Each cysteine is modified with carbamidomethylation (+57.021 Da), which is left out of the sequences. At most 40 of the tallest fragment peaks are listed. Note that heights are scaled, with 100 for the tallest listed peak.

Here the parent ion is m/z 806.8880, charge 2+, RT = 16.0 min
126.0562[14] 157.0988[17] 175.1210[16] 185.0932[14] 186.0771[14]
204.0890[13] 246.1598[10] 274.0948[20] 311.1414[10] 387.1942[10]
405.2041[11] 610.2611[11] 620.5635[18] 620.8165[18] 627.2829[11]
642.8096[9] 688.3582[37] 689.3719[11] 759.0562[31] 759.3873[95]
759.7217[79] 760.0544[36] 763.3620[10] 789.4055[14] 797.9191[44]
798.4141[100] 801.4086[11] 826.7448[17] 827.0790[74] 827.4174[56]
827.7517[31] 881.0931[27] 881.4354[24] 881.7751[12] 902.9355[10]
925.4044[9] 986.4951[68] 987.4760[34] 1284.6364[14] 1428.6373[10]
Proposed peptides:
- SPSGPSNPSNPSVEEK 90%
Molecular formula: C66H105N19O28
Calculated monoisotopic mass: 1611.7376 Da
Mass error: +14.8 ppm
Explained intensity: 22%
Bonds covered: 6 of 15
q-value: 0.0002
Protein: BRI3-binding protein (BRI3BP, Q8WY22)
Residues: 208-223
Taxon: Homo sapiens
Observed mass: 1611.761 Da
Residues the ladder does not order: S3-G4, P5-N7, P8-N10, P11-V13, E14-K16
Marked peaks: 157.0988 (a2), 185.0932 (b2), 311.1414 (b4-H2O), 387.1942 (y3-H2O), 405.2041 (y3), 610.2611 (b7-NH3), 627.2829 (b7), 642.8096 (y12^2), 688.3582 (y6), 763.3620 (y15^2), 925.4044 (b10), 986.4951 (y9), 1284.6364 (y12), 1428.6373 (y14)

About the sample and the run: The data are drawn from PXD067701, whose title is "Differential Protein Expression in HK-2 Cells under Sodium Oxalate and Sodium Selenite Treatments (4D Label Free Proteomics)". The sample derives from Homo sapiens. Sample conditions: strain: HK-2; material: cells. Protease for the digest: trypsin. Measured on Q Exactive (HCD).